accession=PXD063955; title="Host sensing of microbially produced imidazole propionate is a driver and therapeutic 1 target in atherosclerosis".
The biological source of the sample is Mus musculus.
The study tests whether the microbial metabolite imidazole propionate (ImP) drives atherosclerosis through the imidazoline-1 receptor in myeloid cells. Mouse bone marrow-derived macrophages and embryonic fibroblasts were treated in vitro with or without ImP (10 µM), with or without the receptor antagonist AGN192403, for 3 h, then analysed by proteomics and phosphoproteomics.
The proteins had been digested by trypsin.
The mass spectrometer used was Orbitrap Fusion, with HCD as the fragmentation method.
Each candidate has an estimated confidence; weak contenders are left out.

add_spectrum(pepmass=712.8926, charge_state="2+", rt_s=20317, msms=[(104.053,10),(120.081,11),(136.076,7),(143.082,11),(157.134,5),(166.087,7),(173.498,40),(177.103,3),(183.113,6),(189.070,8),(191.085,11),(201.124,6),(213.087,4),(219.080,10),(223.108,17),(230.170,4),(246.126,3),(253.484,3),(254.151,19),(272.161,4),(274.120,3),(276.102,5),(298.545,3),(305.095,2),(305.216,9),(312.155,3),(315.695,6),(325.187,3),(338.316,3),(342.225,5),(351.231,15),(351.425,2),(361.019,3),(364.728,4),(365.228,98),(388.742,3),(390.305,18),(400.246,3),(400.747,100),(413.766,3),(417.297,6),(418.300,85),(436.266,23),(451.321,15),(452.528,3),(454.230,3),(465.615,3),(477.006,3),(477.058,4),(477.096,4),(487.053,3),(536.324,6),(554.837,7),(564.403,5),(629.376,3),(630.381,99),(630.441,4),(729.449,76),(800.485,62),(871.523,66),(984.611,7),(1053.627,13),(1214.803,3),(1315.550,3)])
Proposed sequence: (tmtpro)-IPDVAALSMGF - 99%
Theoretical neutral mass: 1423.7706 Da; Mass error: +0.0 ppm; Backbone bonds with an ion: 8 of 10; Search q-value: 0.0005; Protein match: Renin receptor (Atp6ap2, Q9CYN9); Species: Mus musculus; Measured neutral mass: 1423.771 Da; Peptide ends: one end was not made by the enzyme
Annotation: immonium M at 104.05, immonium F at 120.08, int(AA) at 143.08, y1 at 166.09, int(LS-H2O) at 183.11, int(MG) at 189.07, int(SM-CO) at 191.09, int(LS) at 201.12, int(PD) at 213.09, int(SM) at 219.08, y2 at 223.11, int(ALS-H2O) at 254.15, int(ALS) at 272.16, int(SMG) at 276.10, cleaved tag at 305.22, int(PDV) at 312.16, a1 at 390.31, b1 at 418.30, int(PDVAA) at 454.23, b3 at 630.38, b4 at 729.45, b5 at 800.49, b6 at 871.52, b7 at 984.61, b8-H2O at 1053.63